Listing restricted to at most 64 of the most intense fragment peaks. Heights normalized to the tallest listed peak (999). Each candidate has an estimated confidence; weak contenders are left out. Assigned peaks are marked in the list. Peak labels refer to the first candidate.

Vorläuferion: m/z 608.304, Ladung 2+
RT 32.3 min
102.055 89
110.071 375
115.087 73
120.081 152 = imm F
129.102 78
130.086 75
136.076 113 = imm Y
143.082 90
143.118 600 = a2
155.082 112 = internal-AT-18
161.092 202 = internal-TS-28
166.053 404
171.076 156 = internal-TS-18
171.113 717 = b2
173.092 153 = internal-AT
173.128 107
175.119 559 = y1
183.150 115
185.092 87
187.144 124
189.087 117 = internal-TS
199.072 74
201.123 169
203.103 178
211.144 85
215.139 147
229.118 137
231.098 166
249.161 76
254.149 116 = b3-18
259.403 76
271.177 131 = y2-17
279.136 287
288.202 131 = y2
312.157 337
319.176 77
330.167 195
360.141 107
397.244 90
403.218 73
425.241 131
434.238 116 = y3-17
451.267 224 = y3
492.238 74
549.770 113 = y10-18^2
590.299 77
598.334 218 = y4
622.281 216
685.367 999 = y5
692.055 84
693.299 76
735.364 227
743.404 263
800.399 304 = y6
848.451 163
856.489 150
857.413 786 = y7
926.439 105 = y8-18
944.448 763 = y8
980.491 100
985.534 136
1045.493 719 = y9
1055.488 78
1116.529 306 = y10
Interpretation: VATSGDSFYIR
Confidence: 99%
Mods: none
Calculated mass: 1214.5932 Da
Intensity explained: 58%
Bond coverage: 10 of 10
Observed mass: 1214.593 Da

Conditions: Experimental condition: run type: standard. Fragmentation method: HCD. The sample consists of synthetic peptides.